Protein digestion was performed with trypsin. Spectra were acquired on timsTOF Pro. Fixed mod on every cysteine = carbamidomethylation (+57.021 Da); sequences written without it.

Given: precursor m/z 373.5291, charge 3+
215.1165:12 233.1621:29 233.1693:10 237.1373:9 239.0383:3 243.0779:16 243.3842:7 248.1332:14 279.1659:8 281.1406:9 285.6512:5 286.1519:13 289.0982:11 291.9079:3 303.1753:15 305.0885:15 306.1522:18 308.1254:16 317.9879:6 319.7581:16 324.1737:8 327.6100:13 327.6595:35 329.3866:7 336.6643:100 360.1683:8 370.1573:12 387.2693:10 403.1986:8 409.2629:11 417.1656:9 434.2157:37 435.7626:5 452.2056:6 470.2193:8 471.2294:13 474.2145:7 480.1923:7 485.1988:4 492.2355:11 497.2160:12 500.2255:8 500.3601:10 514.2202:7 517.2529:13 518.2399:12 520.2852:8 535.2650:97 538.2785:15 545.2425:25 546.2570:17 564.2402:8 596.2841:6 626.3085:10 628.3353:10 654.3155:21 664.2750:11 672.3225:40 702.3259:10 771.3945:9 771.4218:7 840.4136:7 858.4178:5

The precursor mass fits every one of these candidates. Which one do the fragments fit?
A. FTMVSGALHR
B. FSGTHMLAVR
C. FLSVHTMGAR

C fits best.

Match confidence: 99%
Peaks accounted for:
m/z 233.1621: a2
m/z 286.1519: y3-NH3
m/z 303.1753: y3
m/z 327.6595: y6-H2O(2+)
m/z 336.6643: y6(2+)
m/z 434.2157: y4
m/z 517.2529: y5-H2O
m/z 518.2399: y5-NH3
m/z 535.2650: y5
m/z 654.3155: y6-H2O
m/z 672.3225: y6
m/z 771.3945: y7
m/z 840.4136: y8-H2O
m/z 858.4178: y8